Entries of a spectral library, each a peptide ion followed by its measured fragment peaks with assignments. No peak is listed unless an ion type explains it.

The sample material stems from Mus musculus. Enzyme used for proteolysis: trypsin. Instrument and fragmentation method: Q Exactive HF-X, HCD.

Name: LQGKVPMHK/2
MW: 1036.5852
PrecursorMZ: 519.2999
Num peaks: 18
72.082 30 Imm-V
84.045 5 Imm-Q-NH3
84.081 28 Imm-K-NH3
86.097 100 Imm-L/I
129.103 71 y1-H2O+
242.150 37 b2+
284.172 24 y2+
366.159 8 int. PMH
454.247 17 y8-NH3++
462.758 11 y8++
494.255 12 y4-H2O+
512.266 61 y4+
526.339 11 b5+
611.333 16 y5+
739.428 3 y6+
754.432 6 b7+
796.450 52 y7+
891.485 4 b8+
Chance of being right: 99%

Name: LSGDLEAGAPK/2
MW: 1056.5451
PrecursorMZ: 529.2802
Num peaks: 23
84.082 3 Imm-K-NH3
86.097 100 Imm-L/I
129.102 5 y1-H2O+
147.113 4 y1+
173.128 36 a2+
183.113 4 b2-H2O+
201.123 23 b2+
226.155 4 y2-H2O+
240.134 4 b3-H2O+
244.166 28 y2+
260.088 7 int. SGD
315.202 4 y3+
345.179 2 a4+
355.163 1 b4-H2O+
372.224 8 y4+
373.173 5 b4+
443.261 14 y5+
554.296 2 y6-H2O+
572.303 11 y6+
685.389 9 y7+
800.414 4 y8+
857.436 27 y9+
944.466 27 y10+
Chance of being right: 99%

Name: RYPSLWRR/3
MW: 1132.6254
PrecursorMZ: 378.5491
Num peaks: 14
86.097 100 Imm-L/I
175.119 37 y1+
320.172 10 b2+
372.874 16 prec-NH3+++
407.738 9 y6++
486.248 4 b4-H2O+
489.269 14 y7++
500.273 10 y3-NH3+
504.256 9 b4+
613.360 2 y4-NH3+
617.341 3 b5+
700.387 2 y5-NH3+
797.437 1 y6-NH3+
803.418 1 b6+
Chance of being right: 99%

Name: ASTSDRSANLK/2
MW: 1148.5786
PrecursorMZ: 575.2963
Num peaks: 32
84.082 42 Imm-K-NH3
86.097 57 Imm-L/I
87.056 7 Imm-N
129.103 81 y1-H2O+
130.087 47 y1-NH3+
131.082 24 a2+
147.113 100 y1+
159.077 29 b2+
242.114 15 b3-H2O+
242.185 5 y2-H2O+
260.197 28 y2+
329.145 3 b4-H2O+
344.709 9 y6++
357.213 4 y3-NH3+
374.240 6 y3+
487.751 7 y9-NH3++
496.264 19 y9++
539.778 27 y10++
566.291 26 prec-H2O++
618.282 5 b6+
688.412 11 y6+
748.357 4 a8+
776.354 12 b8+
803.430 5 y7+
862.403 6 a9+
873.444 9 y8-NH3+
890.393 70 b9+
974.496 6 y9-NH3+
975.488 33 a10+
991.518 16 y9+
1003.478 31 b10+
1078.549 3 y10+
Chance of being right: 99%